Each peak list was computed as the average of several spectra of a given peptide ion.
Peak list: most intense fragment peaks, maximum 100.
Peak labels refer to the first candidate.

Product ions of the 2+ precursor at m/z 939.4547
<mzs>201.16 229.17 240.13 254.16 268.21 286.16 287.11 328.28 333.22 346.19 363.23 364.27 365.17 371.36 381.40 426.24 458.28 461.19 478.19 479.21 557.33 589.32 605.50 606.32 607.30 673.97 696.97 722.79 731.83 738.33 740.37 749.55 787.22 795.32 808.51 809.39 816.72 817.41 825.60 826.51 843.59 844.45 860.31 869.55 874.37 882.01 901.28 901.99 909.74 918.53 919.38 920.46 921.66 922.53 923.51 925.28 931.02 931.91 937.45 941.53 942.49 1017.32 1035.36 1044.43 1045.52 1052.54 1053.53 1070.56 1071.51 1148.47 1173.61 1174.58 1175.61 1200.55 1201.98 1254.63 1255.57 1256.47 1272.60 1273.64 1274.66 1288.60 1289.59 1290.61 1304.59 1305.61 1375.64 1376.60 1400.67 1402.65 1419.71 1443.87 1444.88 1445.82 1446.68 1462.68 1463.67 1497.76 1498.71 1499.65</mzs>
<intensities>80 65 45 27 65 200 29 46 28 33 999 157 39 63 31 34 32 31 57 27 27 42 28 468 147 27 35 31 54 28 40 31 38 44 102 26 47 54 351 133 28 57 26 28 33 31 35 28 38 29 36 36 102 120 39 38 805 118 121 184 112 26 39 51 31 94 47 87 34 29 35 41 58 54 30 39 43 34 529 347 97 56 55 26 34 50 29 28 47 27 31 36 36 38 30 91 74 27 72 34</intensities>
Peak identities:
- 201.16: a2
- 229.17: b2
- 268.21: b3-H2O
- 286.16: b3
- 346.19: y3-NH3
- 363.23: y3
- 364.27: y3 iso1
- 458.28: a5
- 461.19: y4-NH3
- 478.19: y4
- 557.33: b6
- 589.32: y5-NH3
- 606.32: y5
- 607.30: y5 iso1
- 740.37: y13^2+
- 808.51: b8-H2O or y7
- 825.60: y15^2+
- 826.51: b8
- 919.38: y8-H2O
- 920.46: y8-NH3
- 937.45: y8
- 941.53: b9
- 942.49: b9 iso1
- 1052.54: y9 or b10-H2O
- 1070.56: b10
- 1071.51: b10 iso1
- 1254.63: b12-H2O
- 1255.57: b12-NH3
- 1256.47: b12-NH3 iso1
- 1272.60: b12
- 1273.64: b12 iso1
- 1304.59: y11-NH3
- 1375.64: y12-NH3
- 1376.60: y12-NH3 iso1
- 1400.67: b13
- 1462.68: y13-NH3
- 1463.67: y13-NH3 iso1
- 1497.76: b14-H2O
- 1498.71: b14-NH3
- 1499.65: b14-NH3 iso1
Peptide call: VEGISALRDESDKDGMR [99%]
Elemental formula: C75H128N24O30S; Cleavages seen: 10 of 16

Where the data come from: The sample analysed here came from Escherichia coli. The data were collected using HCD fragmentation. Fragment masses are of low resolution, good to about 0.5 m/z.